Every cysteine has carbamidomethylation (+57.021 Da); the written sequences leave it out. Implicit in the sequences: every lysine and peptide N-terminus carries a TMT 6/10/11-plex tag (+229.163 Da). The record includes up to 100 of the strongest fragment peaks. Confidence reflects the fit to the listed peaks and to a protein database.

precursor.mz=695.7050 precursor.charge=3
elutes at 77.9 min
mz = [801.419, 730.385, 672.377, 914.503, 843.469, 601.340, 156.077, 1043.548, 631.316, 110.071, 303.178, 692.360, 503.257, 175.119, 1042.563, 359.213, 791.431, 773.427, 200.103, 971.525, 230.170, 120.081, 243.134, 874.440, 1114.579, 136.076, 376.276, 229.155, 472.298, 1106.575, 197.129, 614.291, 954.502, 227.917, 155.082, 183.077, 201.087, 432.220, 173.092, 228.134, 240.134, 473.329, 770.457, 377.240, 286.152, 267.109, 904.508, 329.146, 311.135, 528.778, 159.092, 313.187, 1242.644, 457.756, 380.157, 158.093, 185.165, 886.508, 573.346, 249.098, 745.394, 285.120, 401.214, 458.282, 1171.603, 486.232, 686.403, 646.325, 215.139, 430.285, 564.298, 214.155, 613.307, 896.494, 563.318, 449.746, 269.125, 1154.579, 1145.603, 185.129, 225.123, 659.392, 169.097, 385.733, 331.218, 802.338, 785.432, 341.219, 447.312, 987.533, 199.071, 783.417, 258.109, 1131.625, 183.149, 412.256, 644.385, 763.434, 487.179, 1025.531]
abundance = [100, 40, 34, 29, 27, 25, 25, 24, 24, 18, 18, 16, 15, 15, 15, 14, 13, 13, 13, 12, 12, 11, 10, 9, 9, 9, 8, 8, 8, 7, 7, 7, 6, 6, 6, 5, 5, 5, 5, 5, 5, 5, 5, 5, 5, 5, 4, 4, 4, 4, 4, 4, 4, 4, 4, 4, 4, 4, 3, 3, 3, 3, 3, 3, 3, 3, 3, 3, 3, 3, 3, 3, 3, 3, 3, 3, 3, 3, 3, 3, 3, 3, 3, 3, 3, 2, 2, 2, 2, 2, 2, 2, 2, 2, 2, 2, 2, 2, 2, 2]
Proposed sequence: ELEAELEAQLVQAEQR, 99%
PTMs: only the fixed ones | Chemical formula: C86[13C]4H150N23[15N]O32 | Error: -1.0 ppm | Intensity explained: 68% | Bond coverage: 15 of 15 | Residues the ladder does not order: none
Peak annotations: 175.119 y1 +R; 303.178 y2 +Q; 432.220 y3 +E; 503.257 y4 +A; 631.316 y5 +Q; 730.385 y6 +V; 843.469 y7 +L; 971.525 y8 +Q; 1042.563 y9 +A; 1171.603 y10 +E; 359.213 b1 +E; 472.298 b2 +L; 601.340 b3 +E; 672.377 b4 +A; 801.419 b5 +E; 914.503 b6 +L; 1043.548 b7 +E; 1114.579 b8 +A; 1242.644 b9 +Q; 158.093 y1-NH3; 286.152 y2-NH3; 486.232 y4-NH3; 613.307 y5-H2O; 614.291 y5-NH3; 954.502 y8-NH3; 1154.579 y10-NH3; 896.494 b6-H2O; 1025.531 b7-H2O; 331.218 a1; 573.346 a3; 644.385 a4; 773.427 a5; 886.508 a6; 173.092 internal EA-CO; 183.077 internal EA-H2O; 200.103 internal AQ; 201.087 internal EA; 215.139 internal LE-CO; 225.123 internal LE-H2O; 228.134 internal VQ; 243.134 internal LE; 258.109 internal EQ; 311.135 internal EAQ-H2O; 313.187 internal AQL; 329.146 internal EAQ; 341.219 internal QLV; 412.256 internal AQLV; 230.170 tag ion

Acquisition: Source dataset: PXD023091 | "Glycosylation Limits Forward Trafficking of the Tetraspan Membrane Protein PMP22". Taxon: Homo sapiens. The sample: strain: HEK293; material: cell lysate; treatment: anti-myc co-immunoprecipitation (PMP22 bait); extract: anti-myc immunoprecipitate; method: TMT 6-plex, MudPIT LC-MS/MS. Digested with trypsin. Ions fragmented via HCD.